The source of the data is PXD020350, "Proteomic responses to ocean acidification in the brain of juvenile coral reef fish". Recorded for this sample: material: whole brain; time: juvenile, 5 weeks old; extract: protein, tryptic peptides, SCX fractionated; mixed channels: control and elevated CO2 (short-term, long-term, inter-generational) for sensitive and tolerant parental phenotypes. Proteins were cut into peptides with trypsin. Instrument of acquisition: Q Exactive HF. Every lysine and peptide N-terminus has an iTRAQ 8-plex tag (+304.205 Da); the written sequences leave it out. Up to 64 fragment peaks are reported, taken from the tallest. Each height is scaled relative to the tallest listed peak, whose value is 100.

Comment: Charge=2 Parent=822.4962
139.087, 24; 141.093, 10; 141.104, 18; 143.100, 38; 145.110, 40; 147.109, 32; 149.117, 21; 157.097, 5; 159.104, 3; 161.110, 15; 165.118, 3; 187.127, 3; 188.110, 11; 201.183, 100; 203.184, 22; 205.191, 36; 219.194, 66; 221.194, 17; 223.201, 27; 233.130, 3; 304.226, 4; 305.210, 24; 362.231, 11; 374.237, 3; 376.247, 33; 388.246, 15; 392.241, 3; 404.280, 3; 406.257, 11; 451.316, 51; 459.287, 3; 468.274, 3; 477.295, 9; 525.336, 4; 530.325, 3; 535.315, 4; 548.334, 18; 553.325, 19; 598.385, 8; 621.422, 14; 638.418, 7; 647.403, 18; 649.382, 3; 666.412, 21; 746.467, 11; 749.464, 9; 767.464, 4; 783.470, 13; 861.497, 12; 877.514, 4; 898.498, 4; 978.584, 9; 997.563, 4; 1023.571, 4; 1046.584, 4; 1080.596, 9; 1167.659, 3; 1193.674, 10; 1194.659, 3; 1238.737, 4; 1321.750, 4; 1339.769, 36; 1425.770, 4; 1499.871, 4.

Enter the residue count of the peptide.
9 amino acid residues.

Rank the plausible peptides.
TFITQQGIK (99%)

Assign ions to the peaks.
305.210 [cleaved tag] | 406.257 [b1] | 451.316 [y1] | 525.336 [a2] | 535.315 [b2-H2O] | 553.325 [b2] | 621.422 [y3] | 638.418 [a3] | 666.412 [b3] | 767.464 [b4] | 877.514 [b5-H2O] | 978.584 [y6] | 1023.571 [b6] | 1080.596 [b7] | 1193.674 [b8] | 1238.737 [y8]
Probably mixed in: ATAVVDGQFK (2+), giving 477.295 [b2] | 548.334 [b3] | 598.385 [y2] | 647.403 [b4] | 746.467 [b5] | 861.497 [b6] | 997.563 [y6] | 1167.659 [y8]